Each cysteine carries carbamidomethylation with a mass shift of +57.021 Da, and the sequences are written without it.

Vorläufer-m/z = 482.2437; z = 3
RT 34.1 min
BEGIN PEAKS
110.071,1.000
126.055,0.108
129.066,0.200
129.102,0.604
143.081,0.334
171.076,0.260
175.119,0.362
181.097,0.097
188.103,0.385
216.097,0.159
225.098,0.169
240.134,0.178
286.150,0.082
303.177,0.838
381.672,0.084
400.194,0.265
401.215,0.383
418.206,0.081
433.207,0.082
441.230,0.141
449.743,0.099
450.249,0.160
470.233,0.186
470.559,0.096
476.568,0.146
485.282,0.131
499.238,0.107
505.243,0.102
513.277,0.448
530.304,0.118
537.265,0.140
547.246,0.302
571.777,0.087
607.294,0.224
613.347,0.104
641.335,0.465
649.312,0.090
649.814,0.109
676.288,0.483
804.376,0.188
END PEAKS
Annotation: y1 at 175.119 | y2 at 303.177 | y3 at 418.206 | y4 at 547.246 | y5 at 676.288 | y6 at 804.376 | b3 at 400.194 | b4 at 513.277 | b5 at 641.335 | b7^2 at 449.743 | b9^2 at 571.777 | y2-NH3 at 286.150 | b7-NH3^2 at 441.230 | a4 at 485.282 | p-NH3^3 at 476.568
Assignment: NRELQKEEDQR
Posterior probability: 0.99
PTMs: none
Intensity explained: 43%
Backbone bonds with an ion: 8 of 10
Protein match: Cdc42-interacting protein 4 (Trip10, Q8CJ53)
Protein positions: 411-421
Precursor neutral mass: 1443.709 Da

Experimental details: Material from Mus musculus was analysed. The protease here was trypsin. Spectra from Orbitrap Exploris 480, fragmentation method HCD.